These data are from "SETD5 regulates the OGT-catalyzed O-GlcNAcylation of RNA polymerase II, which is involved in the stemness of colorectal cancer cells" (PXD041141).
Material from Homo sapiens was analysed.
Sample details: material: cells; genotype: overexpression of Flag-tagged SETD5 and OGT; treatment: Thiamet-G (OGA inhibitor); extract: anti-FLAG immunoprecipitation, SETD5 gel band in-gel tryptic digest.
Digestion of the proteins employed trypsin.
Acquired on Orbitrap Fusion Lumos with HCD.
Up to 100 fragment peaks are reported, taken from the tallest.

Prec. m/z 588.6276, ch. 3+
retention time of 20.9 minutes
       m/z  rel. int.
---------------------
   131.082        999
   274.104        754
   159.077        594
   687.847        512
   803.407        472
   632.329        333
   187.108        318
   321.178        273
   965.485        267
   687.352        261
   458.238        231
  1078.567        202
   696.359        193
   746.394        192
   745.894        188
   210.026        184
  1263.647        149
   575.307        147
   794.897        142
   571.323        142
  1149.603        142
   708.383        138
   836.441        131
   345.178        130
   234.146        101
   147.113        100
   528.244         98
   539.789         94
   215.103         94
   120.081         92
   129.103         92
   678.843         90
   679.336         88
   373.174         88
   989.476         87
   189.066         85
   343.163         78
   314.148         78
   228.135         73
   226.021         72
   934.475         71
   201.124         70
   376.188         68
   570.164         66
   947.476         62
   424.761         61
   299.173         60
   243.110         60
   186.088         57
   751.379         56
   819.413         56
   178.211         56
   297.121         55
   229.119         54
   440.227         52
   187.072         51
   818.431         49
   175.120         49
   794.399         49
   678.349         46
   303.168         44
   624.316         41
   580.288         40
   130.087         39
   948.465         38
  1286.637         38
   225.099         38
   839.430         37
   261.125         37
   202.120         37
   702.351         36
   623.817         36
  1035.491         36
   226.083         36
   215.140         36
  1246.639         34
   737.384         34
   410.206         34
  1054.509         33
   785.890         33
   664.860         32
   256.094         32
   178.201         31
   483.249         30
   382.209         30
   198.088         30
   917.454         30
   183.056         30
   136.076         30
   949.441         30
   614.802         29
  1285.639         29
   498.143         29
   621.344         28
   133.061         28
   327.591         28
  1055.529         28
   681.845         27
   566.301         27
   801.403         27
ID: SADVQNALEQHLHSSK
Probability: 0.99
PTMs: none; Calculated monoisotopic mass: 1762.8598 Da; Precursor error: +0.6 ppm; Cleavages seen: 14 of 15; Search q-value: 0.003; From protein: Histone-lysine N-methyltransferase SETD5 (SETD5, Q9C0A6); Position in protein: 226-241; Protein's organism: Homo sapiens; Measured neutral mass: 1762.861 Da; Cleavage: one end was not made by the enzyme; Order not fixed by the main ion series: S1-A2
Marked peaks: y1 (147.11), y2 (234.15), y3 (321.18), y4 (458.24), y5 (571.32), y6 (708.38), y7 (836.44), y8 (965.49), y8++ (483.25), y9 (1078.57), y9++ (539.79), y10 (1149.60), y10++ (575.31), y11 (1263.65), y11++ (632.33), y12++ (696.36), y13++ (745.89), y14++ (803.41), b2 (159.08), b3 (274.10), b4 (373.17), y1-H2O (129.10), y1-NH3 (130.09), y3-H2O (303.17), y4-H2O (440.23), y7-H2O (818.43), y7-NH3 (819.41), y8-H2O (947.48), y8-NH3 (948.47), y10-H2O++ (566.30), y11-NH3++ (623.82), y12-H2O++ (687.35), y12-NH3++ (687.85), y13-NH3++ (737.38), y14-H2O++ (794.40), y14-NH3++ (794.90), b3-H2O (256.09), a2 (131.08), a4 (345.18), int. NA (186.09), int. AD (187.07), int. DV-CO (187.11), int. DV (215.10), int. HS (225.10), int. VQ (228.14), int. QN (243.11), int. NAL (299.17), int. QNA (314.15), int. DVQ (343.16), y11-NH3++ iso1 (624.32), y13++ iso1 (746.39)